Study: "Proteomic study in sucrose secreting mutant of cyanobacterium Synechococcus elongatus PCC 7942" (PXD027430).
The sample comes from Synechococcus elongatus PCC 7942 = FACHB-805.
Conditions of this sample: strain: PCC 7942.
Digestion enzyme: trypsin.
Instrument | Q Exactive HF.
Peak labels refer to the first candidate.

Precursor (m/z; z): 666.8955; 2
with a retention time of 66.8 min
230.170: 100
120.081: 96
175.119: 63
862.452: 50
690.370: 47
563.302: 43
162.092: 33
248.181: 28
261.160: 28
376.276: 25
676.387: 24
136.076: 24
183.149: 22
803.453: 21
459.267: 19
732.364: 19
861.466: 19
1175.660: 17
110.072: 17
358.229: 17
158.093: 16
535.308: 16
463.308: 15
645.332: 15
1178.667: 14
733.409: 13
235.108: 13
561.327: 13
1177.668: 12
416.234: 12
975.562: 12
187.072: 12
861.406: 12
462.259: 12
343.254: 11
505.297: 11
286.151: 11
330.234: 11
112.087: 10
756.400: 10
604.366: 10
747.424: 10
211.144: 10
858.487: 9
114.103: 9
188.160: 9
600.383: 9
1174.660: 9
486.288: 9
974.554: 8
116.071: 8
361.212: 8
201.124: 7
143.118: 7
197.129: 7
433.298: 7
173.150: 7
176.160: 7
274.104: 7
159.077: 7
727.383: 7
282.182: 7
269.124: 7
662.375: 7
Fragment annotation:
y1	175.119
y5	600.383
y8	975.562
b1	358.229
b2	505.297
b3	604.366
b4	733.409
b5	861.466
b6	974.554
y1-NH3	158.093
a1	330.234
immonium R-NH3	112.087
immonium F	120.081
whole tag	230.170
Ranking:
1. [TMT6plex]-QFVEQLLAR, 99%
Molecular formula: C58[13C]4H102N15[15N]O16
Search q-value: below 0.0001
Source protein: Uncharacterized protein (Synpcc7942_0955, Q31PN4)
Location: 151-159
Observed mass: 1331.776 Da
Likely co-fragmented peptide: [TMT6plex]-EGFIADFEESGEGVQR (3+), giving b2 416.234, y4 459.267, b3 563.302, y6 645.332, b4 676.387, y7 732.364, b5 747.424, y8 861.406, b6 862.452